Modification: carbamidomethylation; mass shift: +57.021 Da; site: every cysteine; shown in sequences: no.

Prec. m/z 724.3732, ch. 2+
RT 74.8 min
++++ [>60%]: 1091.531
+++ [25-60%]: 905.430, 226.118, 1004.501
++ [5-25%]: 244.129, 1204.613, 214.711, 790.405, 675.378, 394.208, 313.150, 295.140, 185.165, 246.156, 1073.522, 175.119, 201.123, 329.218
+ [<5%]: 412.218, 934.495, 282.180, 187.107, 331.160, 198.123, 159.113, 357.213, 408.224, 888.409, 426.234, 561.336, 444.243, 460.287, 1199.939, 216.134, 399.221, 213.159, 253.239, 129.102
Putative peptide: GSVISVDDNTVVSR
P(correct): 0.99
Close rivals: none
Theoretical neutral mass: 1446.7314 Da; Precursor error: +0.3 ppm; Matched intensity: 84%; Cleavages seen: 9 of 13; Precursor neutral mass: 1446.732 Da; Residues whose order the peaks leave open: G1-V3, V11-S13
Matched peaks: y10 1091.531, y8 905.430, b3-H2O 226.118, y9 1004.501, b3 244.129, y11 1204.613, y7 790.405, y6 675.378, int VI-CO 185.165, y10-H2O 1073.522, y1 175.119, int IS 201.123, a4 329.218, int SV 187.107, int SV-CO 159.113, b4 357.213, y8-NH3 888.409, b5-H2O 426.234, y5 561.336, b5 444.243, y4 460.287, a3 216.134, int VI 213.159

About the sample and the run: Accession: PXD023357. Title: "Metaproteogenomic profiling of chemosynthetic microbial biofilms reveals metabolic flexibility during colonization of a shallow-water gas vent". Conditions of this sample: organism: microbial mat metagenome (Epsilon- and Gammaproteobacteria); material: filamentous microbial biofilm; setting: shallow-water marine gas vent, about 3 m depth; extract: total protein, Laemmli buffer and urea, in-gel trypsin digest; method: label-free nanoLC-MS/MS, C18, Q Exactive HF, data-dependent acquisition. The protein sample was treated with trypsin for digestion.